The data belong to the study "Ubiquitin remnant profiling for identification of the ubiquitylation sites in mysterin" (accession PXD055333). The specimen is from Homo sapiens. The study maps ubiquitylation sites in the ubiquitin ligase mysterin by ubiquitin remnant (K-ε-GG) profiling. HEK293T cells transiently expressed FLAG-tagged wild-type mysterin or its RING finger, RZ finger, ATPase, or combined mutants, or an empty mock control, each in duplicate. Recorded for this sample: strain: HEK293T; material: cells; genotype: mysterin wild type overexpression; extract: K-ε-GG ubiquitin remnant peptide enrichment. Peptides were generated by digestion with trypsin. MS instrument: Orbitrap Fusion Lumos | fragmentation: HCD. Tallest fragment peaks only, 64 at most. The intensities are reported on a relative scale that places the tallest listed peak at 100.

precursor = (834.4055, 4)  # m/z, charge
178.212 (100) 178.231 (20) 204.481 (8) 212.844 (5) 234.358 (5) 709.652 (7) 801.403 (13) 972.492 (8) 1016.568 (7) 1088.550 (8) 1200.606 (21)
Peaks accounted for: b7 (972.492), b9 +LD (1200.606)
Best hit: K(+114.04)EMEQLVLDKKQEETAVLEEDSADWEK
Assignment confidence: less likely, 30%
Competing matches: KEMEQLVLDK(+114.04)KQEETAVLEEDSADWEK (less likely, 15%); KEMEQLVLDKK(+114.04)QEETAVLEEDSADWEK (less likely, 15%)
The peaks do not settle the modification site.
Measured neutral mass: 3333.593 Da